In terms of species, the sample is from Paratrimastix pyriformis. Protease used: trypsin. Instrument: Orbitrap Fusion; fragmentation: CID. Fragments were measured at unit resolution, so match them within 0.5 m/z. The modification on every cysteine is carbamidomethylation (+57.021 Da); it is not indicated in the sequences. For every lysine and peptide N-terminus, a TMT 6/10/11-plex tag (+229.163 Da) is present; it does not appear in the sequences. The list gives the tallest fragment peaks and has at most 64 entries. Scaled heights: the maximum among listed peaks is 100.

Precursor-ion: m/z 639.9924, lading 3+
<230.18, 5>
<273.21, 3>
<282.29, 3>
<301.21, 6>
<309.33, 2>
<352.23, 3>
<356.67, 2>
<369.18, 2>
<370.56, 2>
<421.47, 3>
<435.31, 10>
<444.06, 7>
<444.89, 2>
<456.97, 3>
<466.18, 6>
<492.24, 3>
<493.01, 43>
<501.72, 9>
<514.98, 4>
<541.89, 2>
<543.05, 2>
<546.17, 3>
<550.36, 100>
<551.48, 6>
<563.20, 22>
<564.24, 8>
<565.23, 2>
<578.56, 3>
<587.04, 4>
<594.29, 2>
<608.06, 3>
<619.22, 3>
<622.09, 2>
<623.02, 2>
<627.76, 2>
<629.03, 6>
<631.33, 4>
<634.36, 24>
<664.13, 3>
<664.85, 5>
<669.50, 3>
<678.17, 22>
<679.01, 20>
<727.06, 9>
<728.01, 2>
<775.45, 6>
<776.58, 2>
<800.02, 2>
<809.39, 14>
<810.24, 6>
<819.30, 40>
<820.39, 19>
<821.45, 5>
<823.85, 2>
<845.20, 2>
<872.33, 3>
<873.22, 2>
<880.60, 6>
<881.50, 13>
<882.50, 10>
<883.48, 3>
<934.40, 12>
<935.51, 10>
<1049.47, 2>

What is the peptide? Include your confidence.
APGREEDDGQAPPPPR (99%)

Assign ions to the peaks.
273.21 a1 | 301.21 b1 | 369.18 y3 | 435.31 b6++ | 466.18 y4 | 493.01 b7++ | 501.72 y14-H2O+++ | 550.36 b8++ | 563.20 y5 | 564.24 y5 isotope | 594.29 b4-NH3 | 634.36 y6 | 678.17 b11++ | 727.06 b12++ | 775.45 b13++ | 809.39 y15++ | 819.30 y8 | 820.39 y8 isotope | 872.33 b15++ | 934.40 y9 | 1049.47 y10